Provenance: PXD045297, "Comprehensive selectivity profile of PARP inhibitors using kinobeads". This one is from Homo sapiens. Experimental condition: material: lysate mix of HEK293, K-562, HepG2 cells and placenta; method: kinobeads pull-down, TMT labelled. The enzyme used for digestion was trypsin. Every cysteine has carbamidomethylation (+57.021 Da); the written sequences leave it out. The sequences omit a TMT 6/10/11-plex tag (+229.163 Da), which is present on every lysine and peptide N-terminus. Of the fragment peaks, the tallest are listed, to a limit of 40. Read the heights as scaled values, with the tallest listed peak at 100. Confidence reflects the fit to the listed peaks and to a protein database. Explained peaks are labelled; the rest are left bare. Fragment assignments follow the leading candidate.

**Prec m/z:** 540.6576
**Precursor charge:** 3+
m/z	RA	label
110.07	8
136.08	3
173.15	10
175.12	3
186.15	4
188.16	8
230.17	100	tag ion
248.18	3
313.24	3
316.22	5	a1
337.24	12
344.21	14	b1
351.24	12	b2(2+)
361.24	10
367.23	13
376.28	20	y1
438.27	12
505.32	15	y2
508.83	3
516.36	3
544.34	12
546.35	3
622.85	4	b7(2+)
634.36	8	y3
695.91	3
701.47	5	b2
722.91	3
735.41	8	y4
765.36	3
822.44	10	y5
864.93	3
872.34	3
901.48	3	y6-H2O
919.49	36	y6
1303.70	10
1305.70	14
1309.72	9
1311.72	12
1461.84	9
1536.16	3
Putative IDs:
1) NKPSTEEK, 0.99
PTMs: only the fixed ones; Formula: C62[13C]12H125N14[15N]3O22; Error: +0.7 ppm; Bonds covered: 7 of 7; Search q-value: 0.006; Taxon: Homo sapiens; Precursor neutral mass: 1618.951 Da